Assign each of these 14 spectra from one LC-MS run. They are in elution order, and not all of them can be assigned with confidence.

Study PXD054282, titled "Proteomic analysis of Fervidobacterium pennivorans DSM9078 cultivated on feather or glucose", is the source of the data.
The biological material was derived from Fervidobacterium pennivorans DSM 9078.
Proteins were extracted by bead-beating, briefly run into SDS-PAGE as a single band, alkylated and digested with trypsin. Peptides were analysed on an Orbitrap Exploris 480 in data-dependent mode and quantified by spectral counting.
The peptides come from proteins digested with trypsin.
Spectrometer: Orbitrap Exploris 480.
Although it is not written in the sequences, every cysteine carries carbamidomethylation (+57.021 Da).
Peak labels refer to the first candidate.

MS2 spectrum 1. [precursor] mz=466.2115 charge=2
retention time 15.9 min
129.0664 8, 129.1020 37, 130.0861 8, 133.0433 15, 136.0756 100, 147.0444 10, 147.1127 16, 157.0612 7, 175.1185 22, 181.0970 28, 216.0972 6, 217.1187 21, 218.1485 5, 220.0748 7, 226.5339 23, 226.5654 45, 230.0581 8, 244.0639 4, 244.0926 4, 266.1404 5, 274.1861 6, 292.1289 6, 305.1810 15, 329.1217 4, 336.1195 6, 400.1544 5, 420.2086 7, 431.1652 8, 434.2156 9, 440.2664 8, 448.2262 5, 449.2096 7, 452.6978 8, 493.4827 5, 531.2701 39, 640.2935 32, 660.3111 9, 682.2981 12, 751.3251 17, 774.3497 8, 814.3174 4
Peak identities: 147.1127 = y1+, 218.1485 = y2+, 305.1810 = y3+, 420.2086 = y4+, 640.2935 = y6+, 292.1289 = b2+, 129.1020 = y1-H2O+, 130.0861 = y1-NH3+, 751.3251 = y7-NH3+, 336.1195 = internal GYD, 136.0756 = imm. Y
Sequence: YQGYDSAK
Confidence in the match: 0.99
Alternatives: n/a
Modified residues: none; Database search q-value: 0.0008; From protein: DNA polymerase I (polA, H9UAM5); Protein's organism: Fervidobacterium pennivorans; Measured neutral mass: 930.408 Da

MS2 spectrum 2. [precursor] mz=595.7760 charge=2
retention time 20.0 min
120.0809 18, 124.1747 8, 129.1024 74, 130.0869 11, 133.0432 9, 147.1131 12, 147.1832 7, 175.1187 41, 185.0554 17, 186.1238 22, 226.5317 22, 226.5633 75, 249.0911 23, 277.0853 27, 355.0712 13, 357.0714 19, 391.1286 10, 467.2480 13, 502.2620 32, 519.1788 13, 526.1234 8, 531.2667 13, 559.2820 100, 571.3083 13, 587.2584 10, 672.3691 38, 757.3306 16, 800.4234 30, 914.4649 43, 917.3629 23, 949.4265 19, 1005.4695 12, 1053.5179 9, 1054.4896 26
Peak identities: 175.1187 = y1+, 502.2620 = y4+, 559.2820 = y5+, 672.3691 = y6+, 800.4234 = y7+, 914.4649 = y8+, 277.0853 = b2+, 391.1286 = b3+, 519.1788 = b4+, 249.0911 = a2+, 587.2584 = parent-NH3++
Sequence: M[+15.9949]ENQLGPTER
Confidence in the match: 0.99
Alternatives: n/a
Modified residues: oxidation on M1; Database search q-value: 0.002; From protein: Manganese transport regulator (Ferpe_0372, H9UAG9); Protein's organism: Fervidobacterium pennivorans; Measured neutral mass: 1189.537 Da

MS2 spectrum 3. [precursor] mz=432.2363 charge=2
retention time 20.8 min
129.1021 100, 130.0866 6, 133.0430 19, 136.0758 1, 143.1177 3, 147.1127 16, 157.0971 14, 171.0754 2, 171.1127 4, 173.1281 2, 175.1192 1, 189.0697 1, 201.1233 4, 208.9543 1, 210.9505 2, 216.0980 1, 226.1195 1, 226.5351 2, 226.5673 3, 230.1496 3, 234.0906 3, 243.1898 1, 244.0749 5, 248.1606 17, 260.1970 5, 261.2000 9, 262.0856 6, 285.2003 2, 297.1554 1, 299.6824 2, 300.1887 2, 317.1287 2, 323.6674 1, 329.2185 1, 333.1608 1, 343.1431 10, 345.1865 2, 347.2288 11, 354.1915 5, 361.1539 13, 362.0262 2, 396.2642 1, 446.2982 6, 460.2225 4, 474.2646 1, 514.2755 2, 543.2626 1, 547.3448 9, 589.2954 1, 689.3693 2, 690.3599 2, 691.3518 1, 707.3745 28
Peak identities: 147.1127 = y1+, 248.1606 = y2+, 347.2288 = y3+, 446.2982 = y4+, 547.3448 = y5+, 707.3745 = y6+, 354.1915 = y6++, 157.0971 = b2+, 317.1287 = b3+, 130.0866 = y1-NH3+, 230.1496 = y2-H2O+, 329.2185 = y3-H2O+, 689.3693 = y6-H2O+, 345.1865 = y6-H2O++, 129.1021 = a2+, 173.1281 = internal TV-CO, 201.1233 = internal TV, 234.0906 = internal CT-CO, 244.0749 = internal CT-H2O, 262.0856 = internal CT, 343.1431 = internal VCT-H2O, 361.1539 = internal VCT, 460.2225 = internal VCTV, 133.0430 = imm. C(cam)
Sequence: GVCTVVTK
Confidence in the match: 0.99
Alternatives: n/a
Modified residues: only the fixed ones; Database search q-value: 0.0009; From protein: Pantothenate synthetase (panC, H9UED8); Protein's organism: Fervidobacterium pennivorans; Measured neutral mass: 862.458 Da

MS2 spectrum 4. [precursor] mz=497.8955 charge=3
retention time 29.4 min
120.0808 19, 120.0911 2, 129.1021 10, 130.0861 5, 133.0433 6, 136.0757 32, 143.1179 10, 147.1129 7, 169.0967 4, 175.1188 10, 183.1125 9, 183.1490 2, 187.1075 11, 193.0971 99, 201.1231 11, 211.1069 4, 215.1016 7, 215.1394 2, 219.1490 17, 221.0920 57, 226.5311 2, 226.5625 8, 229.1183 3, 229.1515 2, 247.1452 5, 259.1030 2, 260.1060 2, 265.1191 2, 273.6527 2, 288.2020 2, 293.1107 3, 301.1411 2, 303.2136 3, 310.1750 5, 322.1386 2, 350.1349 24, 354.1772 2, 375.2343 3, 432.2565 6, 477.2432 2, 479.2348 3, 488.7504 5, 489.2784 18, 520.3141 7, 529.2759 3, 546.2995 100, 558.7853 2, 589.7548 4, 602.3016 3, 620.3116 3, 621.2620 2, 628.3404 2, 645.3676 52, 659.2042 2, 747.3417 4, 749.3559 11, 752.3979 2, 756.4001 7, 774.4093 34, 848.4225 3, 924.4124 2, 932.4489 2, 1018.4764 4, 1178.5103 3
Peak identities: 147.1129 = y1+, 310.1750 = y2+, 520.3141 = y4+, 1018.4764 = y8+, 1178.5103 = y9+, 589.7548 = y9++, 215.1016 = b2+, 129.1021 = y1-H2O+, 130.0861 = y1-NH3+, 187.1075 = a2+, 133.0433 = imm. C(cam), 136.0757 = imm. Y
Sequence: VDVCSNCHPLYK
Confidence in the match: 0.90
Alternatives: n/a
Modified residues: only the fixed ones; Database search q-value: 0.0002; From protein: Large ribosomal subunit protein bL31 (rpmE, H9UAL5); Protein's organism: Fervidobacterium pennivorans; Measured neutral mass: 1490.665 Da

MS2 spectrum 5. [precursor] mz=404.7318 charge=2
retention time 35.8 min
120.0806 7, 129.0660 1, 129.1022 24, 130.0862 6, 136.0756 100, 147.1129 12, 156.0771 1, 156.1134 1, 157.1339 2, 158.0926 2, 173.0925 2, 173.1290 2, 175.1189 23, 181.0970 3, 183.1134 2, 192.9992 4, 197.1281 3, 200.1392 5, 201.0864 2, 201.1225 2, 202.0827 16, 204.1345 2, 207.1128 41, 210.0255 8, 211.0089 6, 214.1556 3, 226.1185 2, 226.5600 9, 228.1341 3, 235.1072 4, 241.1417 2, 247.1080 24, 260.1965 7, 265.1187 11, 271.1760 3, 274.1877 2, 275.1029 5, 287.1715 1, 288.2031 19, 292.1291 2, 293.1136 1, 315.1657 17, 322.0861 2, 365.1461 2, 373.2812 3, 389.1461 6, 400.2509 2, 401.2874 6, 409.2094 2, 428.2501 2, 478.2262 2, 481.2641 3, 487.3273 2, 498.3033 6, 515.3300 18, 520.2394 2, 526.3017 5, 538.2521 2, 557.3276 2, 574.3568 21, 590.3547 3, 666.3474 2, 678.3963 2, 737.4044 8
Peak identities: 147.1129 = y1+, 260.1965 = y2+, 373.2812 = y3+, 487.3273 = y4+, 574.3568 = y5+, 235.1072 = b2+, 129.1022 = y1-H2O+, 130.0862 = y1-NH3+, 557.3276 = y5-NH3+, 207.1128 = a2+, 200.1392 = internal NL-CO, 202.0827 = internal SN, 228.1341 = internal NL, 315.1657 = internal SNL, 365.1461 = internal YSN, 428.2501 = internal SNLL, 478.2262 = internal YSNL, 136.0756 = imm. Y
Sequence: AYSNLLK
Confidence in the match: 0.95
Alternatives: n/a
Modified residues: none; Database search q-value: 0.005; From protein: SMODS-associated and fused to various effectors domain-containing protein (Ferpe_1557, H9UDN1); Protein's organism: Fervidobacterium pennivorans; Measured neutral mass: 807.449 Da

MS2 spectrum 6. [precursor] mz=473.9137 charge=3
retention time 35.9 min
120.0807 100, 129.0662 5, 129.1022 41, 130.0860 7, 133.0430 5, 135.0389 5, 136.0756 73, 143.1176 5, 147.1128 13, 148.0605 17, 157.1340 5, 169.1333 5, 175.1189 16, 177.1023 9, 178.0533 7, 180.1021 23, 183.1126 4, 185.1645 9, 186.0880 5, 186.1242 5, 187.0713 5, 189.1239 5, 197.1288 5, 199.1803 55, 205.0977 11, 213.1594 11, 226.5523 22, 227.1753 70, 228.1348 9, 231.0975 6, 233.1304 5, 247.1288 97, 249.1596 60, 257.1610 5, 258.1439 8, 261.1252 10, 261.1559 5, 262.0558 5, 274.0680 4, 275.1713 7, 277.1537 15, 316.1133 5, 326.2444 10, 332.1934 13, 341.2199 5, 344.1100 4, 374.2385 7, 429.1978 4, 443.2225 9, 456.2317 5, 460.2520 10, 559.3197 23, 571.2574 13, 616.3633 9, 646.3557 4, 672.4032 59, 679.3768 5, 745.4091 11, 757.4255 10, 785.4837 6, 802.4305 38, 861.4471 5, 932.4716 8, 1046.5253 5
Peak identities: 175.1189 = y1+, 861.4471 = y7+, 932.4716 = y8+, 1046.5253 = y9+, 261.1252 = b2+, 257.1610 = y4-H2O++, 197.1288 = b2-CH4SO+, 233.1304 = a2+
Sequence: LM[+15.9949]LNADTNDLKR
Confidence in the match: 0.75
Alternatives: n/a
Measured neutral mass: 1418.719 Da

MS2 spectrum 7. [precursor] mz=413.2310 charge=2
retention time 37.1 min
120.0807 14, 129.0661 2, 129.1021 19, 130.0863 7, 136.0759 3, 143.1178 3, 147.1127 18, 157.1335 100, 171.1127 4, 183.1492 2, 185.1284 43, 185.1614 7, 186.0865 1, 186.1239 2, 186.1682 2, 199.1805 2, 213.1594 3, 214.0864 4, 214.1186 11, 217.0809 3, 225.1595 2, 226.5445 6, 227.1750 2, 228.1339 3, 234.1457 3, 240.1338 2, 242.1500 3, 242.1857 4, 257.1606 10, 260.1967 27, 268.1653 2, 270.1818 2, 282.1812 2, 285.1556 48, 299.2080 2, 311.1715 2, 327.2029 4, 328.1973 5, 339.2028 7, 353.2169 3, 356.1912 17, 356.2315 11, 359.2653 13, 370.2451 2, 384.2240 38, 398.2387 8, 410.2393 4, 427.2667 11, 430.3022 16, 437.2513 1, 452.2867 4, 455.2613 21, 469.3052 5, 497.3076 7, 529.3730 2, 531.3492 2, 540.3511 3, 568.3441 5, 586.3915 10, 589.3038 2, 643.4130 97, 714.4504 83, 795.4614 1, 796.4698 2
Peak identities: 147.1127 = y1+, 234.1457 = y2+, 531.3492 = y5+, 129.1021 = y1-H2O+, 130.0863 = y1-NH3+, 120.0807 = imm. F
Sequence: FM[+15.9949]AIISK
Confidence in the match: 0.60
Alternatives: n/a
Measured neutral mass: 824.447 Da

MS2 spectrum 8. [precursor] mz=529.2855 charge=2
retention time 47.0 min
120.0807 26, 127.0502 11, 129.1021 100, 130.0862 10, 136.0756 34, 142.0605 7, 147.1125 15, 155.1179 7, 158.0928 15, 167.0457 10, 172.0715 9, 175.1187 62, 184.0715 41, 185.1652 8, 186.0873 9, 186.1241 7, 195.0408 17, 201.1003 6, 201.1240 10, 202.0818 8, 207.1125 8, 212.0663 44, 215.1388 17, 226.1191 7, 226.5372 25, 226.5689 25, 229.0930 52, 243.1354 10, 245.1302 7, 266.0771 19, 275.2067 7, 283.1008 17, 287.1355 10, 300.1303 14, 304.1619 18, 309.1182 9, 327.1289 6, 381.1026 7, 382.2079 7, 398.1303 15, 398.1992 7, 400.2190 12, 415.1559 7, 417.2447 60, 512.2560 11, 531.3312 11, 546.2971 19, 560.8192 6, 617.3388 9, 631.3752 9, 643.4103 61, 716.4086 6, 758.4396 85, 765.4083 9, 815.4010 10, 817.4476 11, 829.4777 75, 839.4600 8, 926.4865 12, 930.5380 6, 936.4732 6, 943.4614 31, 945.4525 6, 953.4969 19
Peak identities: 175.1187 = y1+, 304.1619 = y2+, 417.2447 = y3+, 643.4103 = y5+, 758.4396 = y6+, 829.4777 = y7+, 229.0930 = b2+, 300.1303 = b3+, 415.1559 = b4+, 158.0928 = y1-NH3+, 287.1355 = y2-NH3+, 400.2190 = y3-NH3+, 926.4865 = y8-NH3+, 212.0663 = b2-NH3+, 283.1008 = b3-NH3+, 398.1303 = b4-NH3+, 201.1003 = a2+, 186.0873 = internal NA, 215.1388 = internal LE-CO, 243.1354 = internal LE
Sequence: NNADLILER
Confidence in the match: 0.99
Alternatives: n/a
Modified residues: none; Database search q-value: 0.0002; From protein: Probable tRNA sulfurtransferase (thiI, H9UAT2); Protein's organism: Fervidobacterium pennivorans; Measured neutral mass: 1056.556 Da

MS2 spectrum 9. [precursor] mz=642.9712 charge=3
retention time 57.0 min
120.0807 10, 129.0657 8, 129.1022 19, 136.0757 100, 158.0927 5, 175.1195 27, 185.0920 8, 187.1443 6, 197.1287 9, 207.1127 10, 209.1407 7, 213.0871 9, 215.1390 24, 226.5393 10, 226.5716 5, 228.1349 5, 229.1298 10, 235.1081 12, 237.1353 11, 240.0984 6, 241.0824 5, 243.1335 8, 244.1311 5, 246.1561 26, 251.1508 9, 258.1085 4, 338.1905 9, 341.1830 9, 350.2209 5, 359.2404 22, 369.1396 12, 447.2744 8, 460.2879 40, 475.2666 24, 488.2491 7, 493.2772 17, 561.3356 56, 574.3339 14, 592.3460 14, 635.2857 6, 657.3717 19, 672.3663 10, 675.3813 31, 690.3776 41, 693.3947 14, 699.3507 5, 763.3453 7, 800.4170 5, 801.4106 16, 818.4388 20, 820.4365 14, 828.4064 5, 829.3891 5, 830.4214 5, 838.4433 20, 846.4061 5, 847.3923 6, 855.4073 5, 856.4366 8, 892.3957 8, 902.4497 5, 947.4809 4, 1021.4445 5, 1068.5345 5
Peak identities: 175.1195 = y1+, 902.4497 = y8+, 235.1081 = b2+, 158.0927 = y1-NH3+, 828.4064 = y7-NH3+, 207.1127 = a2+, 120.0807 = imm. F, 136.0757 = imm. Y
Sequence: AYILSM[+15.9949]SQDGFGTDHIR
Confidence in the match: 0.60
Alternatives: n/a
Measured neutral mass: 1925.892 Da

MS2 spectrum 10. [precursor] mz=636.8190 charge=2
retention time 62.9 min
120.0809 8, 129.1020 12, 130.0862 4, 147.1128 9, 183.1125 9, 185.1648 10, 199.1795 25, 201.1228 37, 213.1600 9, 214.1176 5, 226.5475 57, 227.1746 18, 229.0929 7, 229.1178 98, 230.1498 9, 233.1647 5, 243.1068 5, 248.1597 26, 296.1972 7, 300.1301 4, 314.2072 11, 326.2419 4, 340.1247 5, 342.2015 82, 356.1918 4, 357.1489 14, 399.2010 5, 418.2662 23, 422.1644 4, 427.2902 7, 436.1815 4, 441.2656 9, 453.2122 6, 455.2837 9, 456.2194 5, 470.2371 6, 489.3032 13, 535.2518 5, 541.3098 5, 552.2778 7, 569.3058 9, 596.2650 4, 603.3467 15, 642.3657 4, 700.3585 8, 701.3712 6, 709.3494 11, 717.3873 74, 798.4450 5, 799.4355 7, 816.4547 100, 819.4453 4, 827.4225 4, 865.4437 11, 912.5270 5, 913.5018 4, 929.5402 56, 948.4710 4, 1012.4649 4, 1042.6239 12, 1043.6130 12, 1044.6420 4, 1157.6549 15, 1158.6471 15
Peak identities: 596.2650 = y4+, 709.3494 = y5+, 865.4437 = y7+, 1012.4649 = y8+, 233.1647 = a2+, 120.0809 = imm. F
Sequence: IFM[+15.9949]GVIEEYR
Confidence in the match: 0.90
Alternatives: n/a
Modified residues: oxidation on M3; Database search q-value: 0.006; From protein: Uncharacterized protein (Ferpe_1141, H9UCJ9); Protein's organism: Fervidobacterium pennivorans; Measured neutral mass: 1271.623 Da
Likely also present: IDILVNNAGITK [z=2] - 147.1128 = y1+, 229.1178 = b2+, 248.1597 = y2+, 342.2015 = b3+, 418.2662 = y4+, 455.2837 = b4+, 489.3032 = y5+, 603.3467 = y6+, 717.3873 = y7+, 816.4547 = y8+, 929.5402 = y9+, 1042.6239 = y10+, 1157.6549 = y11+

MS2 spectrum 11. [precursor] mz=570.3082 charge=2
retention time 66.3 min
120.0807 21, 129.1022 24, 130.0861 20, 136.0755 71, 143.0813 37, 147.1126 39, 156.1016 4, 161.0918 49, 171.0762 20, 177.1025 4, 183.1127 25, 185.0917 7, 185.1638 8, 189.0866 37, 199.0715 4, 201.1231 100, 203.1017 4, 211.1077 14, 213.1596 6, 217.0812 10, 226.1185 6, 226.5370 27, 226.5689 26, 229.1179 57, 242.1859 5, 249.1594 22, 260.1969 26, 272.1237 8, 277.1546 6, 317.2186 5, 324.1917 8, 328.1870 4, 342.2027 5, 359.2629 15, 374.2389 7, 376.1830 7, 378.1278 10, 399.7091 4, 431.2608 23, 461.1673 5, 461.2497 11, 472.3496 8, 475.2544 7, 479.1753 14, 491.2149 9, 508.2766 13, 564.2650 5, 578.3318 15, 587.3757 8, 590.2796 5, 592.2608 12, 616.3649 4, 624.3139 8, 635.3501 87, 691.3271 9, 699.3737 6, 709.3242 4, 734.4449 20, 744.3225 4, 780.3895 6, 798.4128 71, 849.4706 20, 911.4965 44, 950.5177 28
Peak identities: 147.1126 = y1+, 260.1969 = y2+, 317.2186 = y3+, 374.2389 = y4+, 431.2608 = y5+, 578.3318 = y6+, 635.3501 = y7+, 798.4128 = y8+, 399.7091 = y8++, 911.4965 = y9+, 229.1179 = b2+, 342.2027 = b3+, 129.1022 = y1-H2O+, 130.0861 = y1-NH3+, 242.1859 = y2-H2O+, 211.1077 = b2-H2O+, 324.1917 = b3-H2O+, 201.1231 = a2+, 185.1638 = internal VL-CO, 213.1596 = internal VL, 249.1594 = internal LY-CO, 277.1546 = internal LY, 120.0807 = imm. F, 136.0755 = imm. Y
Sequence: EVLYGFGGGIK
Confidence in the match: 0.99
Alternatives: n/a
Modified residues: none; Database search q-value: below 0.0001; From protein: NADH:ubiquinone oxidoreductase, NADH-binding (51 kD) subunit (Ferpe_1116, H9UCH4); Protein's organism: Fervidobacterium pennivorans; Measured neutral mass: 1138.602 Da

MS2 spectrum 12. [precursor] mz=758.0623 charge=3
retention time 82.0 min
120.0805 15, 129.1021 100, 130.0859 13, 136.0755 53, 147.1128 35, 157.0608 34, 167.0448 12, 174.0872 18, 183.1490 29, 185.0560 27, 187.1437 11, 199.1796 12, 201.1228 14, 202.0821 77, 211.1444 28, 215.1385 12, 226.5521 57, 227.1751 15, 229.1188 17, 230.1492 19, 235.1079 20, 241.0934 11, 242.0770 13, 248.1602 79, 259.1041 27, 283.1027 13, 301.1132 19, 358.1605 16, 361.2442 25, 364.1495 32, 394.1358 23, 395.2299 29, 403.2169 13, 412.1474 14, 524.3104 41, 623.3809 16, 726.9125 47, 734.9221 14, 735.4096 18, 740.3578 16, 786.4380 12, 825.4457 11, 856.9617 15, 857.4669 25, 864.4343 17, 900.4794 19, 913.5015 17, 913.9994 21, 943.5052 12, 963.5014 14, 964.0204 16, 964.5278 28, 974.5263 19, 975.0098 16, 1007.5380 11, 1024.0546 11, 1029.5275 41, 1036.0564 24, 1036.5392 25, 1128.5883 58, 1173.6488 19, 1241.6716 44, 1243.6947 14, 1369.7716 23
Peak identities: 147.1128 = y1+, 248.1602 = y2+, 361.2442 = y3+, 524.3104 = y4+, 623.3809 = y5+, 786.4380 = y6+, 900.4794 = y7+, 1029.5275 = y8+, 1128.5883 = y9+, 1241.6716 = y10+, 1369.7716 = y11+, 734.9221 = y12++, 856.9617 = y14++, 913.5015 = y15++, 964.0204 = y16++, 1007.5380 = y17++, 1036.0564 = y18++, 202.0821 = b2+, 259.1041 = b3+, 129.1021 = y1-H2O+, 130.0859 = y1-NH3+, 230.1492 = y2-H2O+, 185.0560 = b2-NH3+, 241.0934 = b3-H2O+, 242.0770 = b3-NH3+, 174.0872 = a2+, 187.1437 = internal TL-CO, 201.1228 = internal VE-CO, 215.1385 = internal TL, 229.1188 = internal VE, 358.1605 = internal LED, 136.0755 = imm. Y, 857.4669 = y14++ isotope, 913.9994 = y15++ isotope, 964.5278 = y16++ isotope
Sequence: SNGSTLEDVKIVENYVYITK
Confidence in the match: 0.99
Alternatives: n/a
Modified residues: none; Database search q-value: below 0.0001; From protein: Glycine--tRNA ligase beta subunit (glyS, H9UCQ5); Protein's organism: Fervidobacterium pennivorans; Measured neutral mass: 2271.165 Da

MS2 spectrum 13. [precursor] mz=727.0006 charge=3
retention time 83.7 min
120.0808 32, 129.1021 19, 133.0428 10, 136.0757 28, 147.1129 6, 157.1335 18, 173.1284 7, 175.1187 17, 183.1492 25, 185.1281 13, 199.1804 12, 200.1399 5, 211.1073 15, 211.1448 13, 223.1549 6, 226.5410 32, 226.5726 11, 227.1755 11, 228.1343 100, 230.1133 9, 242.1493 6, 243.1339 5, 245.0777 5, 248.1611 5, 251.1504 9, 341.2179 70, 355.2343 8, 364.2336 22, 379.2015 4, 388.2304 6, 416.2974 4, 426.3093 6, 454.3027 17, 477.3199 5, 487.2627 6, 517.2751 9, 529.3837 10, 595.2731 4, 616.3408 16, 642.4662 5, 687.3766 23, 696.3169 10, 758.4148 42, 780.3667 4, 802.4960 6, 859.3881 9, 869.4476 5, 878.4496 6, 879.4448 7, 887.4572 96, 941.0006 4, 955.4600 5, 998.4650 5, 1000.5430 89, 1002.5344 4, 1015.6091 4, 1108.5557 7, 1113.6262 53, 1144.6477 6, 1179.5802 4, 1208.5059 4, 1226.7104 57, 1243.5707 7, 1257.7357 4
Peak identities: 147.1129 = y1+, 248.1611 = y2+, 379.2015 = y3+, 595.2731 = y5+, 696.3169 = y6+, 859.3881 = y7+, 1208.5059 = y10+, 185.1281 = b2+, 129.1021 = y1-H2O+, 157.1335 = a2+, 120.0808 = imm. F, 136.0757 = imm. Y
Sequence: LADELDKWDSFYTSEMTK
Confidence in the match: 0.90
Alternatives: n/a
Modified residues: none; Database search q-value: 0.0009; From protein: Diguanylate cyclase (GGDEF) domain-containing protein (Ferpe_0785, H9UBK9); Protein's organism: Fervidobacterium pennivorans; Measured neutral mass: 2177.980 Da
Likely also present: VQLLIEAAVENVR [z=2] - 175.1187 = y1+, 228.1343 = b2+, 341.2179 = b3+, 388.2304 = y3+, 454.3027 = b4+, 517.2751 = y4+, 616.3408 = y5+, 687.3766 = y6+, 758.4148 = y7+, 887.4572 = y8+, 1000.5430 = y9+, 1113.6262 = y10+, 1226.7104 = y11+

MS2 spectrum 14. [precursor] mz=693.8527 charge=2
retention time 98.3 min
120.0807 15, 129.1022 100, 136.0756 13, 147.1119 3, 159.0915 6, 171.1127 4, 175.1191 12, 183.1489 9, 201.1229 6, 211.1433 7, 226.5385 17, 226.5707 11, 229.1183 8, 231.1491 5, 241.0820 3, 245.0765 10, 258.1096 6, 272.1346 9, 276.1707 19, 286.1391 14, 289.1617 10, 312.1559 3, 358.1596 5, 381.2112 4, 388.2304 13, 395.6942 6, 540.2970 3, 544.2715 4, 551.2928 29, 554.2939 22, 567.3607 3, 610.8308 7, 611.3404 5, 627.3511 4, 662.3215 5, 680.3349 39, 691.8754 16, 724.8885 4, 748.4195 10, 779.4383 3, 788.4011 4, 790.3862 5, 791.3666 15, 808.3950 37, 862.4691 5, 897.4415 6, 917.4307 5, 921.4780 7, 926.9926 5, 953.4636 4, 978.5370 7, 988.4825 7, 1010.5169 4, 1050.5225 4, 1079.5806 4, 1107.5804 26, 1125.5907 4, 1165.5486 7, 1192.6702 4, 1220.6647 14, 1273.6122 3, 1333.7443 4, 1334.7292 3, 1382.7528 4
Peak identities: 147.1119 = y1+, 381.2112 = y3+, 544.2715 = y4+, 788.4011 = y6+, 917.4307 = y7+, 988.4825 = y8+, 551.2928 = y9++, 1273.6122 = y11+, 171.1127 = b2+, 286.1391 = b3+, 129.1022 = y1-H2O+, 276.1707 = y2-H2O+, 120.0807 = imm. F, 136.0756 = imm. Y
Sequence: LGDLAEMIYSFK
Confidence in the match: 0.99
Alternatives: n/a
Modified residues: none; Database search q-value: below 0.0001; From protein: WxcM-like protein,NAD dependent epimerase/dehydratase family protein (Ferpe_0105, H9U9S4); Protein's organism: Fervidobacterium pennivorans; Measured neutral mass: 1385.691 Da